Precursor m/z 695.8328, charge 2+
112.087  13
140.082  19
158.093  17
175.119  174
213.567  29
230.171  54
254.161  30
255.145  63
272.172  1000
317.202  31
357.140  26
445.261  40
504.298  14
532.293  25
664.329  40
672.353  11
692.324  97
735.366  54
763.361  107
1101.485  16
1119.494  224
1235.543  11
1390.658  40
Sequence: [TMT6plex]-SQSC[Carbamidomethyl]APGSDPR (prob. 0.99)
PTMs: a TMT 6/10/11-plex tag on the N-terminus and carbamidomethylation on C4; Elemental formula: C52[13C]4H92N17[15N]O21S; Precursor mass error: +0.1 ppm; Matched intensity: 97%; Bonds covered: 7 of 10; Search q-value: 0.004; From protein: Lactotransferrin (LTF, P02788); Residues: 509-519; Observed mass: 1389.651 Da
Fragment matches: {"immonium R-NH3": 112.087, "y1-NH3": 158.093, "y1": 175.119, "intact tag": 230.171, "y2-H2O": 254.161, "y2-NH3": 255.145, "y2": 272.172, "b1": 317.202, "internal PGSD": 357.140, "b2": 445.261, "a3": 504.298, "b3": 532.293, "a4": 664.329, "b4": 692.324, "a5": 735.366, "b5": 763.361, "b9-H2O": 1101.485, "b9": 1119.494, "precursor": 1390.658}

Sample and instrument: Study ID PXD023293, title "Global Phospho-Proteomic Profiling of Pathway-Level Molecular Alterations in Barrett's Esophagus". The specimen is from Homo sapiens. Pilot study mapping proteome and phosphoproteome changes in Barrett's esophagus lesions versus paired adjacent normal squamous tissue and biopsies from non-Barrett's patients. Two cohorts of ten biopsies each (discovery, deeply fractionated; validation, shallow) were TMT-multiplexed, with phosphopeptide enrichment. Sample conditions: material: esophageal biopsy; multiplexed: Barrett's esophagus, paired adjacent normal and non-Barrett's control biopsies. The proteins underwent trypsin digestion. The instrument was Q Exactive HF-X. Fragment m/z values are singly charged equivalents where a charge could be assigned, and as recorded otherwise.